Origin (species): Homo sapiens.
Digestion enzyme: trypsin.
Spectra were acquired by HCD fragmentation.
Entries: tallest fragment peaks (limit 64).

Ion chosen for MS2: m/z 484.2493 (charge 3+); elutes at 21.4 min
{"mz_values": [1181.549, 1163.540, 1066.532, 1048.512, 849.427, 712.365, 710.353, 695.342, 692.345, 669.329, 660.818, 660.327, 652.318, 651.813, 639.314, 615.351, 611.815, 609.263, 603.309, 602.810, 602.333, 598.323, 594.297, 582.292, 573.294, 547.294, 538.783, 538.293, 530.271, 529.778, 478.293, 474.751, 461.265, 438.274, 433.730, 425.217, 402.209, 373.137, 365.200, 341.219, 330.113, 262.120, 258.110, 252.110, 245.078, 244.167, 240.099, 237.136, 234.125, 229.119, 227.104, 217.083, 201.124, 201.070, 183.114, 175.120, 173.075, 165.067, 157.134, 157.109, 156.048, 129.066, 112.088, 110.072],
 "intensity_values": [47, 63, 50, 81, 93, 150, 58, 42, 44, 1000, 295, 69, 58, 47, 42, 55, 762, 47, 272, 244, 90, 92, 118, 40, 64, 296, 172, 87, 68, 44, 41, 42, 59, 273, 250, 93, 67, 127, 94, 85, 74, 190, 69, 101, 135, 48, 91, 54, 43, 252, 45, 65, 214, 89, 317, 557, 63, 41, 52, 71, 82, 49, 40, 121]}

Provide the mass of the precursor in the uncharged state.
Neutral mass = 3 × (m/z − 1.00728) = 1449.726 Da.

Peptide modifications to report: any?
Nope.

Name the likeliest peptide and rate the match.
#1 IDEQVHNHFRR - 0.99

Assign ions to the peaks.
y1 at 175.120, y3 at 478.293, y4 at 615.351, y5^2+ at 365.200, y6^2+ at 433.730, y8^2+ at 547.294, y9^2+ at 611.815, y10^2+ at 669.329, b2 at 229.119, y1-H2O at 157.109, y3-NH3 at 461.265, y4-NH3 at 598.323, y5-NH3 at 712.365, y6-NH3 at 849.427, y6-NH3^2+ at 425.217, y7-NH3^2+ at 474.751, y8-NH3^2+ at 538.783, y9-H2O^2+ at 602.810, y9-NH3^2+ at 603.309, y10-H2O^2+ at 660.327, y10-NH3^2+ at 660.818, a2 at 201.124, internal DE-CO at 217.083, internal VH at 237.136, internal EQ-H2O at 240.099, internal DE at 245.078, internal HN at 252.110, internal EQ at 258.110, internal DEQ at 373.137, H immonium at 110.072, R-NH3 immonium at 112.088

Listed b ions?
b2.

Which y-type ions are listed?
y1, y3, y4, y5, y6, y8, y9 and y10.

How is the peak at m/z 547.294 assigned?
That's y8^2+ at m/z 547.294, in other words the last 8 residues (QVHNHFRR), charge 2+.